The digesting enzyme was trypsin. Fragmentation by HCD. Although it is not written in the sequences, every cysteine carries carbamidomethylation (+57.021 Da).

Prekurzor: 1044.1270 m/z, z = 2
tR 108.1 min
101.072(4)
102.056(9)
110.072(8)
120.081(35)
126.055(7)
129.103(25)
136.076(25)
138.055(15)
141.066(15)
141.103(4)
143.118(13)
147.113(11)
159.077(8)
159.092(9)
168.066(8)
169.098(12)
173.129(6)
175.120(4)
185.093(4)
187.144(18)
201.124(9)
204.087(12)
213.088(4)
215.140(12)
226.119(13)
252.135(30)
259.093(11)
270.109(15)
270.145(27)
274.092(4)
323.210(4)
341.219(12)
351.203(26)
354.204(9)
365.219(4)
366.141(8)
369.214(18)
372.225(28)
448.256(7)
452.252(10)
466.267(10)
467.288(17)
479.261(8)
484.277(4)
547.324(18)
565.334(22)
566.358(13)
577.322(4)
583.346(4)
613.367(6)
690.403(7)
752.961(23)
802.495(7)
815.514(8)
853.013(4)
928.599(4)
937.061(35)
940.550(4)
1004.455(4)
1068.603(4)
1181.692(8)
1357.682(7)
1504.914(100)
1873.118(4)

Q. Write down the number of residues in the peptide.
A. 19 residues in total.

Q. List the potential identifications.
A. TLPATVPLLLQHILSTLEK
Confidence: 99%

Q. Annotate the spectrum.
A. 101.072 [imm Q], 102.056 [imm E], 110.072 [imm H], 129.103 [y1-H2O], 147.113 [y1], 187.144 [a2], 215.140 [b2], 252.135 [internal PAT-H2O], 270.145 [internal PAT], 365.219 [b4-H2O], 369.214 [internal PATV], 466.267 [b5-H2O], 484.277 [b5], 565.334 [b6-H2O], 577.322 [y5], 583.346 [b6], 690.403 [y6], 752.961 [y13^2], 802.495 [y14^2], 853.013 [y15^2], 937.061 [y17^2], 940.550 [y8], 1068.603 [y9], 1181.692 [y10], 1504.914 [y13], 1873.118 [y17]

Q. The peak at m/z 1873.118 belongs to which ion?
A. m/z: 1873.118 | Ion: y17 | Description: the last 17 residues (PATVPLLLQHILSTLEK), charge 1+

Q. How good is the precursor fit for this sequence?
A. The m/z calculates to 1044.1274, so the error is -0.3 ppm.